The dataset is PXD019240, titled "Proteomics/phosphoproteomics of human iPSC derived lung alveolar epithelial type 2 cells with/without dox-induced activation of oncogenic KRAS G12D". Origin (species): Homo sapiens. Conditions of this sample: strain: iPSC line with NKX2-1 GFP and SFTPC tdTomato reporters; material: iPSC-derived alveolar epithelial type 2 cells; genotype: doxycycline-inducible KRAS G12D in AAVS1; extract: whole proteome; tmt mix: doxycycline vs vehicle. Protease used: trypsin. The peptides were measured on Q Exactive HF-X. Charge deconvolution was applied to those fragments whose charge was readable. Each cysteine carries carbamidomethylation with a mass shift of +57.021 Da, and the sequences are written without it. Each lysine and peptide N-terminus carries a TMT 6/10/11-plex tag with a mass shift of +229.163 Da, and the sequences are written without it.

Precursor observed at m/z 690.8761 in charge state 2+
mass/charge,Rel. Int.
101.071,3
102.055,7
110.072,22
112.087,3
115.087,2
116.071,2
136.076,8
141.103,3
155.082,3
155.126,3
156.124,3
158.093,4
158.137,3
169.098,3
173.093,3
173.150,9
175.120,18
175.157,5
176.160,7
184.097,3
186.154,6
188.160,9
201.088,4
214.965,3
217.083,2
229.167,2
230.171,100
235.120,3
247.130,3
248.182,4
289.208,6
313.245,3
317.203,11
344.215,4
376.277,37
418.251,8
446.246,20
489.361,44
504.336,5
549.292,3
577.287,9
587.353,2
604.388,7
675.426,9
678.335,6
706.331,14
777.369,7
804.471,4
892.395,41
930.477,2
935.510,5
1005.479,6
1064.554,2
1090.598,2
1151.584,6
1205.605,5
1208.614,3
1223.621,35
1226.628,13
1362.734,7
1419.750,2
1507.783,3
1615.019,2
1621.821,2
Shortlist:
1) SEMEADIK 99%
PTMs: only the fixed ones
Elemental formula: C53[13C]8H103N11[15N]2O20S
Calculated mass: 1379.7372 Da
Intensity explained: 60%
Backbone bonds with an ion: 7 of 7
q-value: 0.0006
Fragment annotation: 102.055 is E immonium, 173.093 is internal EA-CO, 201.088 is internal EA, 230.171 is whole tag, 289.208 is a1, 317.203 is b1, 376.277 is y1, 418.251 is a2, 446.246 is b2, 489.361 is y2, 549.292 is a3, 577.287 is b3, 604.388 is y3, 675.426 is y4, 678.335 is a4, 706.331 is b4, 777.369 is b5, 804.471 is y5, 892.395 is b6, 935.510 is y6, 1005.479 is b7, 1064.554 is y7